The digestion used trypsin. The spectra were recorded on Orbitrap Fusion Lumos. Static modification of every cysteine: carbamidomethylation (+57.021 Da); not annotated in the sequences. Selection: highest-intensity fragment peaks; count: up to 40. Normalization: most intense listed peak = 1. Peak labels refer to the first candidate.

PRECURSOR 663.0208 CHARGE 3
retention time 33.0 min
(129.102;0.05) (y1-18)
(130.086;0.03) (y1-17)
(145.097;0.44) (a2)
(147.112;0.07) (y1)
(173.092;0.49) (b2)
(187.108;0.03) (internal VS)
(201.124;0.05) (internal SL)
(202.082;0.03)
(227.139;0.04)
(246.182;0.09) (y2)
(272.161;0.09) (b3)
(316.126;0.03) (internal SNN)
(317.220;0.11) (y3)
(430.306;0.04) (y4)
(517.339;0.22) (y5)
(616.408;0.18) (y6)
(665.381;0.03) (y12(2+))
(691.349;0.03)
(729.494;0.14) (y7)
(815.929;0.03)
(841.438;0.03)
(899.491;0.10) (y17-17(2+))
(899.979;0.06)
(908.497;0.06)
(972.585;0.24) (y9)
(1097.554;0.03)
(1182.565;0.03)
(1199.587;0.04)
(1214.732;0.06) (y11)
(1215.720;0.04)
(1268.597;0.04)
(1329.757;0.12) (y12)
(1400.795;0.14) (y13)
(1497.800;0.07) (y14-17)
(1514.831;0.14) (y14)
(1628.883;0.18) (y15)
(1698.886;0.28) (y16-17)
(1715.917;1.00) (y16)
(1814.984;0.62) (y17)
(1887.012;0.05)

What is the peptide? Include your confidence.
TAVSNNADNKNELVSLAVK
Reliability: 0.99
Alternative assignments: nothing close

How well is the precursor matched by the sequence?
Theory gives m/z 663.0200; the error is then +1.2 ppm.